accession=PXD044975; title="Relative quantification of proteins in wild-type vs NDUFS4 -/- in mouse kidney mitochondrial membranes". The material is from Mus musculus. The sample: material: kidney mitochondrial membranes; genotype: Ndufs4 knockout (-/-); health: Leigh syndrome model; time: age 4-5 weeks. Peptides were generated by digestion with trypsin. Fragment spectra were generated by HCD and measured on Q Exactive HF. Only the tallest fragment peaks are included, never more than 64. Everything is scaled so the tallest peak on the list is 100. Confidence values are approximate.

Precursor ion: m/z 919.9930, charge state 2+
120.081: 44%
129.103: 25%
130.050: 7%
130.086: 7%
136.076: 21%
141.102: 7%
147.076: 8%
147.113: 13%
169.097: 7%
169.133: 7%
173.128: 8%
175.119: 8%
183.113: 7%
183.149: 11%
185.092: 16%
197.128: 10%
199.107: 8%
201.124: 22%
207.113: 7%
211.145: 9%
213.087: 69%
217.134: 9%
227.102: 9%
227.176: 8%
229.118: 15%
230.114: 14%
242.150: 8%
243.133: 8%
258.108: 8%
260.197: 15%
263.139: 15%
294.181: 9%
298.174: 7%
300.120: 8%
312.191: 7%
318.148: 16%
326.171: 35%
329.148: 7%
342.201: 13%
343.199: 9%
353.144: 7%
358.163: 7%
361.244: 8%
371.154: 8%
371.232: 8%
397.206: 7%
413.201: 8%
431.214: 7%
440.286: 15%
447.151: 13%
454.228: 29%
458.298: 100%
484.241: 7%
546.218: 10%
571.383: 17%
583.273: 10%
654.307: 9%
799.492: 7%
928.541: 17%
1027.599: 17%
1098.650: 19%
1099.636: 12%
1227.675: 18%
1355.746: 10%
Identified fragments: 147.113 y1; 260.197 y2; 361.244 y3; 458.298 y4; 571.383 y5; 799.492 y7; 928.541 y8; 1027.599 y9; 1098.650 y10; 1227.675 y11; 1355.746 y12; 371.154 b4; 484.241 b5; 129.103 y1-H2O; 130.086 y1-NH3; 440.286 y4-H2O; 353.144 b4-H2O; 294.181 internal LPT-H2O; 300.120 internal SPD; 312.191 internal LPT; 326.171 internal PDL; 329.148 internal QEA; 342.201 internal EVL; 358.163 internal VEE; 413.201 internal SPDL; 454.228 internal PDLQ; 583.273 internal PDLQE; 654.307 internal PDLQEA
Proposed peptide: ASPDLQEAVEEVLPTLK
P(correct): 99%
Modified residues: none; Chemical formula: C81H135N19O29; Theoretical neutral mass: 1837.9673 Da; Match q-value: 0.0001; Protein's organism: Mus musculus; Peptide ends: one end was not made by the enzyme; Order not shown by the fragments: A1-D4, E11-V12